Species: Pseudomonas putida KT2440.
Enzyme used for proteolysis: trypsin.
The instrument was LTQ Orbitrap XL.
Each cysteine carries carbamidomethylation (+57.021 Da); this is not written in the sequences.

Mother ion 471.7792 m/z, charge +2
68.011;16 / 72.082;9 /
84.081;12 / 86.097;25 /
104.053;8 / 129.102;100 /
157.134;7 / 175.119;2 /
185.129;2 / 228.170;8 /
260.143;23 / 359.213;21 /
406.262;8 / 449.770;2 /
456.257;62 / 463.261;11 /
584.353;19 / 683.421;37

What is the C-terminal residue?
That is arginine (R).

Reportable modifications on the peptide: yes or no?
The answer is no.

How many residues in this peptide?
Its length is 8 residues.

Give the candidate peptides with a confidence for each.
MKVKPSPR (0.99)

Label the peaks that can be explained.
72.082 (imm(V)), 84.081 (imm(K-NH3)), 104.053 (imm(M)), 175.119 (y1), 228.170 (internal-KV), 260.143 (b2), 359.213 (b3), 406.262 (y7++), 456.257 (y4), 683.421 (y6)

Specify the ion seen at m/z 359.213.
Ion b3 is the peak at m/z 359.213: the first 3 residues (MKV), charge 1+.